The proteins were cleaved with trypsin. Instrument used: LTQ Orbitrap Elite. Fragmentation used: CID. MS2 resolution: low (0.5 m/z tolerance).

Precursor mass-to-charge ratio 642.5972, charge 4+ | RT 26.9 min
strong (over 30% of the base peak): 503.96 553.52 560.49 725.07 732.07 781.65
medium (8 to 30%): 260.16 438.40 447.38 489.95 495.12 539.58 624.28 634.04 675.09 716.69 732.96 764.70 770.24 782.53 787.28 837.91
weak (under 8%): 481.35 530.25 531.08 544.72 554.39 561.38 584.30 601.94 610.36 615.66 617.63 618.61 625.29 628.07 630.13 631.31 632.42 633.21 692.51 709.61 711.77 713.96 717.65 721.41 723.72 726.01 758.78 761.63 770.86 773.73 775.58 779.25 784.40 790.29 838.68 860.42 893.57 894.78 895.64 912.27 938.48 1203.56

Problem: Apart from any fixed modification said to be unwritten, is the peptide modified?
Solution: No, nothing to report.

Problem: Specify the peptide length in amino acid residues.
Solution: Its length is 22 residues.

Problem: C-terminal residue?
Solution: K, that is, lysine.

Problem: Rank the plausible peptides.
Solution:
  AHRLTLSNLVNNDPNYKIEDLK: very strong

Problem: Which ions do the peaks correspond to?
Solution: 260.16 (y2); 438.40 (b8-H2O 2+); 447.38 (b8 2+); 503.96 (b9 2+); 553.52 (b10 2+); 560.49 (y9 2+); 610.36 (b11 2+); 675.09 (y11 2+); 692.51 (b6); 725.07 (b13 2+); 732.07 (y12 2+); 770.24 (b20 3+); 781.65 (y13 2+); 787.28 (y20 3+); 837.91 (y14 2+); 893.57 (b8); 938.48 (y16 2+)

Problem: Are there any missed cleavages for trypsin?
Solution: The enzyme failed to cut after R3 and K17, giving a count of 2.

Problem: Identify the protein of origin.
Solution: Putative P216 surface protein (MHJ_0493, Q4A9J2, Mesomycoplasma hyopneumoniae), residues 1295 to 1316.